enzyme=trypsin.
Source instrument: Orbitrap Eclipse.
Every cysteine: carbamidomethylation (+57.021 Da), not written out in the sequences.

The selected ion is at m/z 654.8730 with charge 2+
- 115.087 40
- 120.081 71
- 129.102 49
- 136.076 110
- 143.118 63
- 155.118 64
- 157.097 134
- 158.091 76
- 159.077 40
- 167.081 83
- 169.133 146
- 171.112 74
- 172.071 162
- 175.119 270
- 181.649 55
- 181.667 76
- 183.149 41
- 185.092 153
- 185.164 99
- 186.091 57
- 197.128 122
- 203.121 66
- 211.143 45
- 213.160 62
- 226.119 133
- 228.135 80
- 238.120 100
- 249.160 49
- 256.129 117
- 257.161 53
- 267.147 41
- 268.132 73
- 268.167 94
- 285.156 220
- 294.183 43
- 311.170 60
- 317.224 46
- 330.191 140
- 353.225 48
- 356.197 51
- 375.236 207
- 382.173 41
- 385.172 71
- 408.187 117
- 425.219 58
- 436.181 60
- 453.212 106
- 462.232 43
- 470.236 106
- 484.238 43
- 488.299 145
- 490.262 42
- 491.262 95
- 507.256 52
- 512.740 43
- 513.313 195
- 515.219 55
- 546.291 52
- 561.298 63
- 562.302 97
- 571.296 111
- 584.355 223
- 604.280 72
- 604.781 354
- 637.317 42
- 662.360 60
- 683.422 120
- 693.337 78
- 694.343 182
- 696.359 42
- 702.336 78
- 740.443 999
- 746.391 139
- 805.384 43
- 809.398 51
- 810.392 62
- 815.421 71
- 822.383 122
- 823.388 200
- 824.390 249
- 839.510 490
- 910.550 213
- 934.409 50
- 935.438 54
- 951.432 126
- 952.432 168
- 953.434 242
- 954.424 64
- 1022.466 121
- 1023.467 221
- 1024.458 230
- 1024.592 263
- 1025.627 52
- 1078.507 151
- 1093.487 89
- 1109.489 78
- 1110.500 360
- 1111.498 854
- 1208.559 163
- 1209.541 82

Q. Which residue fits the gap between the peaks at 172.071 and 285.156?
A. Observed 113.085, residue mass 113.084, matched to leucine or isoleucine (L/I).

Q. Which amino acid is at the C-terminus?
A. R (arginine).

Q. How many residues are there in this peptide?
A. 14 amino acid residues.

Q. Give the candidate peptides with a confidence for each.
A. NGLNAVGVAPIAGR
How sure: very strong
Next best: -

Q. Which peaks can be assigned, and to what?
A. y1-NH3 (158.091), b2 (172.071), y1 (175.119), internal AVG (228.135), a3 (257.161), b3-H2O (267.147), b3-NH3 (268.132), internal VAP (268.167), b3 (285.156), b4-NH3 (382.173), b5-NH3 (453.212), b5 (470.236), y5 (513.313), y6 (584.355), y7 (683.422), y8 (740.443), y9 (839.510), y10 (910.550), y11 (1024.592)